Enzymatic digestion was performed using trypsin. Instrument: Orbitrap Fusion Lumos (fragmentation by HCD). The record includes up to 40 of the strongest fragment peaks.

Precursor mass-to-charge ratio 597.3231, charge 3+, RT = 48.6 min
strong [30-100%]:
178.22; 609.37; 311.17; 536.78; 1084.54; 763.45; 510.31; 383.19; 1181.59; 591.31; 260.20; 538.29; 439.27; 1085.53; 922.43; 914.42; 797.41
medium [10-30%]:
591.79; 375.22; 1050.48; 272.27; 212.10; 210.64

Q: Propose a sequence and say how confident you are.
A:
* GLKPNVPGIDNFYDKL (high, 99%)

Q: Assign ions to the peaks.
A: 212.10 -> int PN, 260.20 -> y2+, 311.17 -> int PNV, 375.22 -> y3+, 383.19 -> int PGID, 439.27 -> int KPNV, 510.31 -> b5+, 538.29 -> y4+, 591.31 -> y10++, 609.37 -> b6+, 763.45 -> b8+, 914.42 -> y7+, 1084.54 -> y9+, 1181.59 -> y10+

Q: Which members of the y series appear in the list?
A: y2, y3, y4, y7, y9 and y10.

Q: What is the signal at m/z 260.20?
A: The peak at m/z 260.20 is the ion y2+, which here means the last 2 residues (KL), charge 1+.

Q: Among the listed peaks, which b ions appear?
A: b5, b6 and b8.

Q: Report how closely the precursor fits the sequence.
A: That is an error of +3.6 ppm, since the calculated m/z is 597.3210.